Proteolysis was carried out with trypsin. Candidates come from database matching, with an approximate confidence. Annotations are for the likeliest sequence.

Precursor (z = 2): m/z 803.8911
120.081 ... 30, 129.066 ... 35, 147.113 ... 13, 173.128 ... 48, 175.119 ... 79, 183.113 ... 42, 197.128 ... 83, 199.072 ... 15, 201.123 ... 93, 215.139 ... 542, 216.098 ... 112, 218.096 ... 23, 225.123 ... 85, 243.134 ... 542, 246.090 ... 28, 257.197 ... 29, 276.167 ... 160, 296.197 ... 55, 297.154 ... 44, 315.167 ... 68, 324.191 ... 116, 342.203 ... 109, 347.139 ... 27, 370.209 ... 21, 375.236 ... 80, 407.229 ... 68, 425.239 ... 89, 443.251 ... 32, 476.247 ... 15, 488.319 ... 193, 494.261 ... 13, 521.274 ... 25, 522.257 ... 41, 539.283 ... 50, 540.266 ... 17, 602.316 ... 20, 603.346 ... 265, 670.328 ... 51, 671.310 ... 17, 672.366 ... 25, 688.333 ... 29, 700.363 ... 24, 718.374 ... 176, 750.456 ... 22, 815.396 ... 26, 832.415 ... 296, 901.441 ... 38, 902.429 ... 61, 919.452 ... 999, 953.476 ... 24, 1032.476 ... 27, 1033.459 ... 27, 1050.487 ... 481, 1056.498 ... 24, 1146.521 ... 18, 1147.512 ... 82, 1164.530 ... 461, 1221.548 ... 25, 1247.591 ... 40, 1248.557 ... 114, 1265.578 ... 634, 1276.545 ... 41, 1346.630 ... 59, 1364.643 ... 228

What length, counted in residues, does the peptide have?
It contains 14 residues.

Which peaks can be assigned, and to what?
y1 +R (175.119), y2 +T (276.167), y3 +V (375.236), y4 +L (488.319), y5 +D (603.346), y6 +N[Deamidated] (718.374), y7 +N (832.415), y8 +S (919.452), y9 +M (1050.487), y10 +N (1164.530), y11 +T (1265.578), y12 +V (1364.643), b2 +EI (243.134), b3 +V (342.203), b4 +T (443.251), b6 +NM (688.333), y6-H2O (700.363), y7-NH3 (815.396), y8-H2O (901.441), y8-NH3 (902.429), y9-H2O (1032.476), y9-NH3 (1033.459), y10-H2O (1146.521), y10-NH3 (1147.512), y11-NH3 (1248.557), y12-H2O (1346.630), b2-H2O (225.123), b3-H2O (324.191), b4-H2O (425.239), b5-H2O (539.283), b5-NH3 (540.266), b6-H2O (670.328), b6-NH3 (671.310), a2 (215.139), internal-VT-CO (173.128), internal-VT-H2O (183.113), internal-VT (201.123), internal-TN (216.098), internal-NM-CO (218.096), internal-NM (246.090), internal-VTN-H2O (297.154), internal-VTN (315.167), internal-TNM (347.139)

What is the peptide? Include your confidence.
1) EIVTNMSNN[Deamidated]DLVTR, probability 0.98

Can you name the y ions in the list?
y1, y2, y3, y4, y5, y6, y7, y8, y9, y10, y11 and y12.

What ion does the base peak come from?
mz=919.452; ion=y8; description=the last 8 residues (SNNDLVTR), charge 1+

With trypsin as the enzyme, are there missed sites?
Zero.

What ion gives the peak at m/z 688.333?
The ion observed at m/z 688.333 is b6. It represents the first 6 residues (EIVTNM), charge 1+.